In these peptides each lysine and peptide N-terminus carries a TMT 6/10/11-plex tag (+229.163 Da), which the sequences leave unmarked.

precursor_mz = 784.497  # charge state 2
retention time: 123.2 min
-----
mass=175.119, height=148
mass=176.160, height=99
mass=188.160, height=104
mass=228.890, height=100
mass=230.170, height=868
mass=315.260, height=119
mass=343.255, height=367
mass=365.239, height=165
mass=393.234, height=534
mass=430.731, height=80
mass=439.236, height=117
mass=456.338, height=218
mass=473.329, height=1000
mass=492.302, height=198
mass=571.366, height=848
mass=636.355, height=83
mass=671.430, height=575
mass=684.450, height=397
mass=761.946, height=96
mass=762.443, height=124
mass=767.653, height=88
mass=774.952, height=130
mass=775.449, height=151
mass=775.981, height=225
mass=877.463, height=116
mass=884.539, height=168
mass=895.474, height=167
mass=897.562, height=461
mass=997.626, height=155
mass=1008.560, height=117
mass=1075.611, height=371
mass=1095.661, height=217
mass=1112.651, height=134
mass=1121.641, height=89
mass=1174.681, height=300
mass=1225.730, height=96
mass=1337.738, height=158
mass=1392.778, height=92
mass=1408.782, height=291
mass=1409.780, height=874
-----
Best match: LIDIVNPTPK
Assignment confidence: 99%
Other possibilities: none in contention
Elemental formula: C67[13C]8H128N14[15N]2O19; Monoisotopic mass: 1566.9751 Da; Intensity explained: 55%; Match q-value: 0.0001; Organism: Lacticaseibacillus rhamnosus; Order not fixed by the main ion series: V5-N6, P7-T8, P9-K10
Peak labels:
| m/z | ion |
|---|---|
| 230.170 | tag ion |
| 315.260 | a(1) |
| 343.255 | b(1) |
| 456.338 | b(2) |
| 473.329 | y(2) |
| 571.366 | b(3) |
| 671.430 | y(4) |
| 684.450 | b(4) |
| 775.981 | p-NH3++ |
| 884.539 | y(6) |
| 897.562 | b(6) |
| 997.626 | y(7) |
| 1095.661 | b(8) |
| 1112.651 | y(8) |
| 1225.730 | y(9) |

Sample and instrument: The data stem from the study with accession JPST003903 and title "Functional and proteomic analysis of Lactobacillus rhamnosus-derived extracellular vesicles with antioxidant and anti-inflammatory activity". The sample derives from Lacticaseibacillus rhamnosus. Sample conditions: strain: BS-Pro-8 (KCTC 15876BP); material: bacterial vesicles (extracellular vesicles and cell-derived vesicles, pooled); method: TMT 6-plex, nano-LC C18, Orbitrap Exploris 480; tmt channels: extracellular vesicles and cell-derived vesicles. Protein digestion was performed with trypsin. Note that fragmentation was by HCD.